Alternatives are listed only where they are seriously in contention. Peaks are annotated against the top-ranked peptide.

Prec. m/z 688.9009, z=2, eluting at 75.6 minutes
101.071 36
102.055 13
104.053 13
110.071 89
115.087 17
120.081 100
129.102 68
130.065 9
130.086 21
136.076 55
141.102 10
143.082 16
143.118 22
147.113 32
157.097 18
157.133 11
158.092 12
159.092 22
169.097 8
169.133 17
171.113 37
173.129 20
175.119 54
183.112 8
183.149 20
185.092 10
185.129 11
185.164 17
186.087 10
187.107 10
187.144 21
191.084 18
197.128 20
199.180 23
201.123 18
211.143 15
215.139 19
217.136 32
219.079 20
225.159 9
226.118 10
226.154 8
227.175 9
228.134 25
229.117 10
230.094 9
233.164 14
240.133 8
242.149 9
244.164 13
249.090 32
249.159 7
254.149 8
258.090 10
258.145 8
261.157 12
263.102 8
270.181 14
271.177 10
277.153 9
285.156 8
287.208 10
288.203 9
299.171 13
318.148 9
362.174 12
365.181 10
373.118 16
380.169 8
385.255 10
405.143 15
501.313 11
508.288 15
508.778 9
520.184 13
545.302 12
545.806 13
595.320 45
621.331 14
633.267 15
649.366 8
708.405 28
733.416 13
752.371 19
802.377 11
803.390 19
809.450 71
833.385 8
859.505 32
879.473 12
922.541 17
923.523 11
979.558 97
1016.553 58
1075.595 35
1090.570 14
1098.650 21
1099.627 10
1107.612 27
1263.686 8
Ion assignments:
175.12: y1
288.20: y2
508.29: y4
595.32: y5
708.41: y6
809.45: y7
922.54: y8
979.56: y9
1107.61: y10
171.11: b2
270.18: b3
158.09: y1-NH3
271.18: y2-NH3
545.30: y10-H2O(2+)
143.12: a2
240.13: internal ISG-H2O
258.15: internal ISG
285.16: internal GVQ
299.17: internal QGL
101.07: immonium Q
136.08: immonium Y
545.81: y10-H2O(2+) M+1
Top hit: LGVQGLTISGYLR
Certainty: confident
Modifications: none
Mass error: +3.6 ppm
Explained intensity: 31%
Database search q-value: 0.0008
Protein match: Zinc finger ZZ-type and EF-hand domain-containing protein 1 (ZZEF1, O43149)
Residues: 692-704
Order not fixed by the main ion series: L1-G2, G10-Y11

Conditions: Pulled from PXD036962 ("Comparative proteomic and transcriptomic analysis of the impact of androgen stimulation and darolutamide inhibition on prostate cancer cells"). Derived from Homo sapiens. The sample: strain: VCaP; material: prostate cancer cell line. The protease used was trypsin. Acquisition: HCD on Q Exactive Plus.